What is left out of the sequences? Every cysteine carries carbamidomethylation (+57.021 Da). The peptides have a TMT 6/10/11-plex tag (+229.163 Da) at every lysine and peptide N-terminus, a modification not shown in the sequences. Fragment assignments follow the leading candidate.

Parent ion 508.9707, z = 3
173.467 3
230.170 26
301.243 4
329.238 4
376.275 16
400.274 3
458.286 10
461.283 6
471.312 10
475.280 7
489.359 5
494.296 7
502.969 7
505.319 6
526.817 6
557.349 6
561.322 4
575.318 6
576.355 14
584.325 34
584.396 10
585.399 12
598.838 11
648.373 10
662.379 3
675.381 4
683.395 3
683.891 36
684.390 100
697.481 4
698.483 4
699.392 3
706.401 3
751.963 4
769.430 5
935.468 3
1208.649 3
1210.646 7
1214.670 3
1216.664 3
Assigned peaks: cleaved tag = 230.170, y1 = 376.275, y3 = 576.355, y9^2+ = 598.838, b4 = 584.396, b3 = 471.312, precursor-H2O^3+ = 502.969, y2 = 505.319, b1 = 329.238, b5 = 697.481, a1 = 301.243, b2 = 400.274
ID: VAAILTEAEK plus a sodium ion in place of a proton (+21.982 Da), site not determined
Certainty: strong, 90%
Source protein: Profilin (CTHT_0032700, G0S593) | Residues: 47-56 | Organism: Chaetomium thermophilum | Precursor neutral mass: 1523.890 Da

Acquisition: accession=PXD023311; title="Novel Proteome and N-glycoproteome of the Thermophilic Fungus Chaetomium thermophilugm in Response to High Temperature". The sample was sourced from Thermochaetoides thermophila. Digestion enzyme: trypsin. Acquisition details: instrument Q Exactive Plus, fragmentation HCD.